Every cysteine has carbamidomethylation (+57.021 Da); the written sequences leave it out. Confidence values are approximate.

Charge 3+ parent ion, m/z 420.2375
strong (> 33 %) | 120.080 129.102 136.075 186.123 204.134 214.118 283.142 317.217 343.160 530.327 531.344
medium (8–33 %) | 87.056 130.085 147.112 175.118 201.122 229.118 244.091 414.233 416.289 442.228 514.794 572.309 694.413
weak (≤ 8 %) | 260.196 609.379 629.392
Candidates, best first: {"VENVSTVNVLGK": "99%"}
Mods: none; Elemental formula: C54H95N15O19; Precursor mass error: -1.7 ppm; Bonds covered: 9 of 11; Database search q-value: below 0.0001; Taxon: Pseudomonas putida; Measured neutral mass: 1257.691 Da; Stretches of unproven order: V1-E2, S5-T6
Explained peaks: N immonium = 87.056, y1-H2O = 129.102, y1-NH3 = 130.085, y1 = 147.112, y2-H2O = 186.123, a2 = 201.122, y2 = 204.134, internal-NV = 214.118, b2 = 229.118, internal-EN = 244.091, y3 = 317.217, b3 = 343.160, prec-H2O³⁺ = 414.233, y4 = 416.289, b4 = 442.228, y5 = 530.327, y6 = 629.392

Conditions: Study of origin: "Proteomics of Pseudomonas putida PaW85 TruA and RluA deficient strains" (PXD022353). Source species: Pseudomonas putida KT2440. The sample: strain: PaW85 (KT2440 isogenic); material: whole cells; genotype: rluA deletion; medium: M9 glucose + casamino acids; time: mid-log phase. Enzyme used for proteolysis: trypsin. The instrument was LTQ Orbitrap XL.